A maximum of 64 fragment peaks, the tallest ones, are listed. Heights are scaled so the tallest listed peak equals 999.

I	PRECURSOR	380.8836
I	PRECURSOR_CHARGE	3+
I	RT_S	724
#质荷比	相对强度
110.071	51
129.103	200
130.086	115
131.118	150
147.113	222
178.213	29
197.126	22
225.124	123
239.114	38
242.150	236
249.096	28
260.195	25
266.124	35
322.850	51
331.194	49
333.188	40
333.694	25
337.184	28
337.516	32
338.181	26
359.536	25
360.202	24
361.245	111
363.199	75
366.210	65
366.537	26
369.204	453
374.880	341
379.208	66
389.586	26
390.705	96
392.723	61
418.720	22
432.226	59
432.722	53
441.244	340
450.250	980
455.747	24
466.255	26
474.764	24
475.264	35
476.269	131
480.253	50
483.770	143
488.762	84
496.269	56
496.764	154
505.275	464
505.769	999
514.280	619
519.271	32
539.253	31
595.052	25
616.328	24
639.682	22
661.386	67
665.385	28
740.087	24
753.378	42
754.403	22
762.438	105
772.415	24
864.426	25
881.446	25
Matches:
  LQHTGKDTLK: 99%
PTMs: none | Molecular formula: C49H85N15O16 | Calculated monoisotopic mass: 1139.6299 Da | Mass error: -0.8 ppm | Backbone bonds with an ion: 8 of 9 | Neutral mass: 1139.629 Da
Marked peaks: y9-NH3²⁺ 505.769; y8²⁺ 450.250; y9²⁺ 514.280; y9-H2O²⁺ 505.275; precursor-H2O³⁺ 374.880; y8-H2O²⁺ 441.244; b2 242.150; y1 147.113; y1-H2O 129.103; y4 476.269; b2-NH3 225.124; y1-NH3 130.086; y3 361.245; y7 762.438; b7²⁺ 390.705; b9-H2O²⁺ 488.762; y6 661.386; b3 379.208; b8-H2O²⁺ 432.226; b8-NH3²⁺ 432.722; Imm-H 110.071; b4 480.253; y6²⁺ 331.194; b6²⁺ 333.188; int(HT) 239.114; int(QH) 266.124; b5-H2O 519.271; b6 665.385; b8 881.446; b8-NH3 864.426; y2 260.195

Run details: Experimental condition: run type: standard. Note that fragmentation was by HCD. Source: synthetic peptides.